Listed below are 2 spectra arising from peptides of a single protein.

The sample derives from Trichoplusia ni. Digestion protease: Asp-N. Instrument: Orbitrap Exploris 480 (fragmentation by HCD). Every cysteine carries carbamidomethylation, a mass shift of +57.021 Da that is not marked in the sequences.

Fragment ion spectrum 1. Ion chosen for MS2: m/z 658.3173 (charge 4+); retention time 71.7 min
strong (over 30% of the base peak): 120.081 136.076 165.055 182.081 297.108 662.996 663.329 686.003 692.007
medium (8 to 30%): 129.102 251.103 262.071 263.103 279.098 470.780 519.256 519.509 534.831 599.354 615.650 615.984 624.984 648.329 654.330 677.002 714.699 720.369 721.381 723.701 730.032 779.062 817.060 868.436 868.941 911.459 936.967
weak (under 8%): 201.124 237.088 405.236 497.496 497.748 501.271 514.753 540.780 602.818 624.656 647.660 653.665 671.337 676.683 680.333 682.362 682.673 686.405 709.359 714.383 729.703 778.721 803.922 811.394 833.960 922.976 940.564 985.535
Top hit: DERKGKLLKEDEYMHNSIFDY
P(correct): 99%
Ions assigned: 120.081 -> imm. F, 136.076 -> imm. Y, 182.081 -> y1, 201.124 -> internal SI, 263.103 -> internal FD, 279.098 -> y2-H2O, 297.108 -> y2, 405.236 -> b7-H2O²⁺, 470.780 -> b8²⁺, 534.831 -> b9²⁺, 599.354 -> b10²⁺, 624.984 -> b15³⁺, 662.996 -> b16³⁺, 663.329 -> b16³⁺ iso1, 692.007 -> b17³⁺, 714.383 -> b6, 721.381 -> b12²⁺, 729.703 -> b18³⁺, 730.032 -> b18³⁺ iso1, 778.721 -> b19³⁺, 779.062 -> b19³⁺ iso1, 817.060 -> b20³⁺, 868.436 -> b14²⁺, 868.941 -> b14²⁺ iso1, 936.967 -> b15²⁺, 940.564 -> b8

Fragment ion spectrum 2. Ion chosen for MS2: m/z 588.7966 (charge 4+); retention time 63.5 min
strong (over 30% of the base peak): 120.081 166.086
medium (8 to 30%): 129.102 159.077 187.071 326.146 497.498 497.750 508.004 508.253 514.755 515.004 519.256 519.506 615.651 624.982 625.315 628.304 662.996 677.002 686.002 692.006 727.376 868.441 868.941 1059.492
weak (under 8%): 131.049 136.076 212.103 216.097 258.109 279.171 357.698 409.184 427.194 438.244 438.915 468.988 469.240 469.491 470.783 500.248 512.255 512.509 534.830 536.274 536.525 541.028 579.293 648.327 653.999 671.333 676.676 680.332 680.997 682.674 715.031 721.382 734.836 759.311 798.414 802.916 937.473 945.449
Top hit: DERKGKLLKEDEYMHNSIF
P(correct): 99%
Ions assigned: 120.081 -> imm. F, 136.076 -> imm. Y, 166.086 -> y1, 279.171 -> y2, 357.698 -> b6²⁺, 438.244 -> b11³⁺, 470.783 -> b8²⁺, 534.830 -> b9²⁺, 579.293 -> b14³⁺, 624.982 -> b15³⁺, 625.315 -> b15³⁺ iso1, 662.996 -> b16³⁺, 692.006 -> b17³⁺, 721.382 -> b12²⁺, 802.916 -> b13²⁺, 868.441 -> b14²⁺, 868.941 -> b14²⁺ iso1

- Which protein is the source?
  GATOR complex protein DEPDC5 isoform X1 (LOC113504386, A0A7E5WNV1).